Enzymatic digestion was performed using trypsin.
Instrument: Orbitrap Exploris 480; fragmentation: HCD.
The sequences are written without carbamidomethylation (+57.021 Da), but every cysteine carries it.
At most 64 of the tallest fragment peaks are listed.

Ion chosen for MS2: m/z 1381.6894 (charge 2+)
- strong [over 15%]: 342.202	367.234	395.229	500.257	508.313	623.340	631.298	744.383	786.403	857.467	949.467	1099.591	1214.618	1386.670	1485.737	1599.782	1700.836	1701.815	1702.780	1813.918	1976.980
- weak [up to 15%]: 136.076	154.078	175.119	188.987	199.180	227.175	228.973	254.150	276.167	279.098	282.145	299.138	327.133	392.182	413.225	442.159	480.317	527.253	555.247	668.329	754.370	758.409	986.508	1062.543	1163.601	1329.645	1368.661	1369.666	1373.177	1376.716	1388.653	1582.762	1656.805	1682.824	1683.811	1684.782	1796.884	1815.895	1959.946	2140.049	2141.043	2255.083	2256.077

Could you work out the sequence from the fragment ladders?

Precursor record: m/z 1381.6894 | charge 2+ | neutral mass 2761.364 Da.

We read the y series from the C-terminus, starting from water plus a proton (19.018):
y1 175.119: +156.101 = R
y2 276.167: +101.048 = T
y3 413.225: +137.058 = H
y4 500.257: +87.032 = S
y5 631.298: +131.041 = M
y6 744.383: +113.085 = L/I
y7 857.467: +113.084 = L/I
y8 986.508: +129.041 = E
y9 1099.591: +113.083 = L/I
y10 1214.618: +115.027 = D
y11 1329.645: +115.027 = D
y12 1386.670: +57.025 = G
y13 1485.737: +99.067 = V
y14 1599.782: +114.045 = N
y15 1700.836: +101.054 = T
y16 1813.918: +113.082 = L/I
y17 1976.980: +163.062 = Y
y18 2140.049: +163.069 = Y
y19 2255.083: +115.034 = D
Intact peptide (MH+) less the final y ion: 507.29 = a gap of unknown composition

Here is the b series, read from the N-terminus and starting from a proton (1.007):
b(n) 282.145: +281.138 = a gap of unknown composition
b(n) 395.229: +113.084 = L/I
b(n) 508.313: +113.084 = L/I
b(n) 623.340: +115.027 = D
b(n) 786.403: +163.063 = Y
b(n) 949.467: +163.064 = Y
b(n) 1062.543: +113.076 = L/I
b(n) 1163.601: +101.058 = T
b(n) 1376.716: +213.115 = a mass that would fit G + R, or N + V

Reading, N- to C-terminus: (281.138 Da)LLDYYLTNVGDDLELLMSHTR (unresolved stretches are given as masses). Mass does not tell L from I, so L stands for either.

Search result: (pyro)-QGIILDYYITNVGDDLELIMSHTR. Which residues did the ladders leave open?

281.138 = (pyro)-QGI (calculated 281.138)
Its calculated mass is 2761.363 Da, and the precursor gives 2761.364.

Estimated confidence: 99%
Fragment assignments: imm Y 136.076, y1 175.119, int. II-CO 199.180, int. II 227.175, a3 254.150, y2 276.167, int. DY 279.098, b3 282.145, int. YY-CO 299.138, int. YY 327.133, int. ILD 342.202, a4 367.234, int. LDY 392.182, b4 395.229, y3 413.225, int. DYY 442.159, a5 480.317, y4 500.257, b5 508.313, int. LDYY 555.247, b6 623.340, y5 631.298, y6 744.383, a7 758.409, b7 786.403, y7 857.467, b8 949.467, y8 986.508, b9 1062.543, y9 1099.591, b10 1163.601, y10 1214.618, y11 1329.645, y12-H2O 1368.661, y12-H2O 13C 1369.666, p-NH3++ 1373.177, b12 1376.716, y12 1386.670, y13 1485.737, y14-NH3 1582.762, y14 1599.782, y15-H2O 1682.824, y15-NH3 1683.811, y15 1700.836, y16-NH3 1796.884, y16 1813.918, y17-NH3 1959.946, y17 1976.980, y18 2140.049, y18 13C 2141.043, y19 2255.083, y19 13C 2256.077